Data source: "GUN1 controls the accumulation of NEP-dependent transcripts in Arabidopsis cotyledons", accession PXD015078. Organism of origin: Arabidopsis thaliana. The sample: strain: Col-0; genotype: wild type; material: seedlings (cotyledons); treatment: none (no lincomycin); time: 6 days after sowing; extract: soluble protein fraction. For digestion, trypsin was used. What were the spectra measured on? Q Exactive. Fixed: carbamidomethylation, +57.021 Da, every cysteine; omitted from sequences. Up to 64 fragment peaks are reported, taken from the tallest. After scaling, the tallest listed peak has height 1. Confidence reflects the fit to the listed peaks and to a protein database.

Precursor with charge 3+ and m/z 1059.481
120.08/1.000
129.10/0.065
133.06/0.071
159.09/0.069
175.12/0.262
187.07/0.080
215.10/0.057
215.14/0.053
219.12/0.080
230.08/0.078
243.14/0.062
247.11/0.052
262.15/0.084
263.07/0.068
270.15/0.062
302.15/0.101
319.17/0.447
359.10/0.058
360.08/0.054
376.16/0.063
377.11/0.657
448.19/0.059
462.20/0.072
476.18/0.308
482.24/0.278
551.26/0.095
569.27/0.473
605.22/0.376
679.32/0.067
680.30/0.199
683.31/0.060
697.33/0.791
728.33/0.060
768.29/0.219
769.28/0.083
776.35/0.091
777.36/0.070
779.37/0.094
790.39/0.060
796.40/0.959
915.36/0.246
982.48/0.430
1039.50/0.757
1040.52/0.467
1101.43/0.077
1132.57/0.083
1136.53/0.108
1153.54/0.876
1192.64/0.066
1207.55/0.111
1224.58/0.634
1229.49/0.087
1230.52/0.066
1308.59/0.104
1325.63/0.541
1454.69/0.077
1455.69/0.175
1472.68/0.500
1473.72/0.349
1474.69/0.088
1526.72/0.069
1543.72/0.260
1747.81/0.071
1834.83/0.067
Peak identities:
mz,ion
175.12,y1
262.15,y2
319.17,y3
482.24,y4
569.27,y5
697.33,y6
796.40,y7
982.48,y8
1039.50,y9
1153.54,y10
1224.58,y11
1325.63,y12
1472.68,y13
1543.72,y14
1747.81,y16
1834.83,y17
230.08,b2
377.11,b3
476.18,b4
605.22,b5
768.29,b6
915.36,b7
1101.43,b9
1229.49,b10
302.15,y3-NH3
551.26,y5-H2O
679.32,y6-H2O
680.30,y6-NH3
779.37,y7-NH3
1136.53,y10-NH3
1207.55,y11-NH3
1308.59,y12-NH3
1454.69,y13-H2O
1455.69,y13-NH3
1526.72,y14-NH3
359.10,b3-H2O
360.08,b3-NH3
448.19,a4
187.07,int GE
219.12,int M[Oxidation]V-CO
247.11,int M[Oxidation]V
263.07,int DM[Oxidation]
376.16,int M[Oxidation]VE
462.20,int FGEQ
120.08,imm F
159.09,imm W
Suggested sequence: NDM[Oxidation]VEYFGEQLSGFAFTANGWVQSYGSR [0.99]
Elemental formula: C142H198N36O46S